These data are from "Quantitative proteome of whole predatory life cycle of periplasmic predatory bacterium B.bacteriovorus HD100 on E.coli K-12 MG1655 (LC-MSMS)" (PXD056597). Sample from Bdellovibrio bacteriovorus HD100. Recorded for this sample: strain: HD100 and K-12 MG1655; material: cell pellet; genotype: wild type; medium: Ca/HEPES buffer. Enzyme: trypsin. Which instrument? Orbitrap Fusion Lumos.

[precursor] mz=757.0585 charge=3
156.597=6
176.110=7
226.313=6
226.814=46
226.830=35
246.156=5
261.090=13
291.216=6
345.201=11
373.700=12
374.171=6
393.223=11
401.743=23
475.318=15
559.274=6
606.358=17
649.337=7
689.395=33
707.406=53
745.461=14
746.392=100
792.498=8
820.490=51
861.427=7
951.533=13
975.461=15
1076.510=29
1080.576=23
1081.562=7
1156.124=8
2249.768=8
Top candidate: [TMTpro]-GLMTLMEITNDPQQFAR
Chance of being right: 99%
Modifications: a TMTpro tag on the N-terminus; Calculated mass: 2268.1567 Da; Precursor error: -1.3 ppm; Explained intensity: 69%; Backbone bonds with an ion: 12 of 16; Taxon: Bdellovibrio bacteriovorus; Residues whose order the peaks leave open: G1-L2, N10-D11, A16-R17
Peak assignments: 746.392 = y6; 707.406 = b4; 820.490 = b5; 689.395 = b4-H2O; 1076.510 = y9; 1080.576 = b7; 606.358 = b3; 975.461 = y8; 475.318 = b2; 951.533 = b6; 261.090 = int ME; 373.700 = y6 2+; 393.223 = y3; 792.498 = a5; 649.337 = y5; 374.171 = int LME; 246.156 = y2